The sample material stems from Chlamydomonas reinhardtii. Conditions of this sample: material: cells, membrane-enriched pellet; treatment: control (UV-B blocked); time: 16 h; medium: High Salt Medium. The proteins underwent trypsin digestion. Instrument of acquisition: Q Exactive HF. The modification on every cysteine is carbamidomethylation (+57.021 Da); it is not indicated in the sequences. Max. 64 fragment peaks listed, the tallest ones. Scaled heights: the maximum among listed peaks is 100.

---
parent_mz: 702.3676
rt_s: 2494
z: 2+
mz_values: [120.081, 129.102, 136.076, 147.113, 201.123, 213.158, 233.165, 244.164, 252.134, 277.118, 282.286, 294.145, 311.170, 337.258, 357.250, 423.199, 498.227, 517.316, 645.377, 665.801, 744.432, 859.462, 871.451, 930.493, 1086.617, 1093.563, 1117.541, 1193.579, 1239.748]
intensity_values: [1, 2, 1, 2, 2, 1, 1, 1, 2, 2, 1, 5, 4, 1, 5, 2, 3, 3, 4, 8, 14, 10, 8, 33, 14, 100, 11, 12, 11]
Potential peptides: {"NPVYADNLASLAR": "fairly confident"}
Molecular formula: C61H98N18O20 | Calculated mass: 1402.7205 Da | Mass error: +0.1 ppm | Share of listed intensity explained: 65% | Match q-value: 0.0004 | Organism: Chlamydomonas reinhardtii | Order taken from the database: N1-V3, N7-L8, A9-R13
Assignments:
  136.076 Imm-Y
  201.123 internal-SL
  294.145 b3-NH3+
  311.170 b3+
  517.316 y5+
  744.432 y7+
  859.462 y8+
  930.493 y9+
  1093.563 y10+